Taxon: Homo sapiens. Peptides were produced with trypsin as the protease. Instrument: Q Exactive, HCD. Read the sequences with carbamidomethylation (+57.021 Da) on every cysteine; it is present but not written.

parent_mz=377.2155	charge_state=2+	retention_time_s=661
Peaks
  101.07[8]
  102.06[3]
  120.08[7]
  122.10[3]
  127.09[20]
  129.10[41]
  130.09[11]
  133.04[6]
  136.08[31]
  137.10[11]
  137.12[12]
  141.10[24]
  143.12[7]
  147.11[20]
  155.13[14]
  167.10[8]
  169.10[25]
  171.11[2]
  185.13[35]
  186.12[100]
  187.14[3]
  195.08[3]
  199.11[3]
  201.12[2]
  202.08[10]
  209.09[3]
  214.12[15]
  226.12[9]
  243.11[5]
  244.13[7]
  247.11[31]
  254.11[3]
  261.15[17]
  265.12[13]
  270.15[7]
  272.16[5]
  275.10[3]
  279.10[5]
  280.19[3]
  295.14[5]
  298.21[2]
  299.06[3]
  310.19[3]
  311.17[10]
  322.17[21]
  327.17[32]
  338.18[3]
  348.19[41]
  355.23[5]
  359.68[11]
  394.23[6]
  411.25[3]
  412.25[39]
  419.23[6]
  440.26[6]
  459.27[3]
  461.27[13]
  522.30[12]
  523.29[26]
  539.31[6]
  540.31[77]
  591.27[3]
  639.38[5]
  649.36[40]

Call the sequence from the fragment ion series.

The precursor at m/z 377.2155, charge 2+, has a neutral mass of 752.416 Da.

y series from the C-terminal end, starting value H2O + H+ (19.018):
y1 185.13: +166.11 = R(+10.01)
y2 298.21: +113.08 = L/I
y3 355.23: +57.02 = G
y4 412.25: +57.02 = G
y5 540.31: +128.06 = Q
y6 639.38: +99.07 = V
Delta mass, final y ion to intact peptide (MH+): 114.04 = N

The matching sequence is NVQGGIR(+10.01), which has a calculated mass of 752.417 Da. Telling L from I takes more than these masses.

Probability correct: 99%
Peak labels: 101.07 immonium Q, 185.13 y1, 186.12 a2, 214.12 b2, 243.11 internal QGG, 298.21 y2, 355.23 y3, 412.25 y4, 523.29 y5-NH3, 540.31 y5, 639.38 y6